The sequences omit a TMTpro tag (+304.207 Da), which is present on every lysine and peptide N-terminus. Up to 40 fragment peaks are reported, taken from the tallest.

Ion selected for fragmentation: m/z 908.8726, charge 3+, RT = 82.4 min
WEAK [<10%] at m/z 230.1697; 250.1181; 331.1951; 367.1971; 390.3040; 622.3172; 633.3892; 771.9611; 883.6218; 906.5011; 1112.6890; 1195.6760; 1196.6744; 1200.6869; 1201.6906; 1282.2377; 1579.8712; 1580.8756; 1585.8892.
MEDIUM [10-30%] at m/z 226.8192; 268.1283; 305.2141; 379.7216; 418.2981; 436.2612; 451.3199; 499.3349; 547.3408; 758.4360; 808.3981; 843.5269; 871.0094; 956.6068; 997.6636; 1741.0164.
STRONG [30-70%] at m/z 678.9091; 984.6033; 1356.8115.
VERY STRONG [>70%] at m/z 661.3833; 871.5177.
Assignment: IENPLLPTSVPFDNKK
Estimated probability: 0.99
Modifications: only the fixed ones | Calculated monoisotopic mass: 2723.6043 Da | Intensity explained: 77% | Bond coverage: 12 of 15 | From protein: Solute-binding protein family 3/N-terminal domain-containing protein (Bd1343, Q6MNB6) | Measured neutral mass: 2723.596 Da | Stretches of unproven order: P7-T8, S9-V10, P11-F12
Peaks accounted for: 305.2141: cleaved tag, 390.3040: a1, 418.2981: b1, 451.3199: y1, 499.3349: y3 2+, 547.3408: b2, 633.3892: a3, 661.3833: b3, 678.9091: y6 2+, 758.4360: b4, 771.9611: y8 2+, 843.5269: a5, 871.0094: y10 2+, 871.5177: b5, 883.6218: y2, 906.5011: internal-PFDNK, 956.6068: a6, 984.6033: b6, 997.6636: y3, 1112.6890: y4, 1356.8115: y6, 1741.0164: y10

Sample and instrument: Taxonomy: Bdellovibrio bacteriovorus HD100. Cleavage enzyme: trypsin. Data were collected on Orbitrap Fusion Lumos.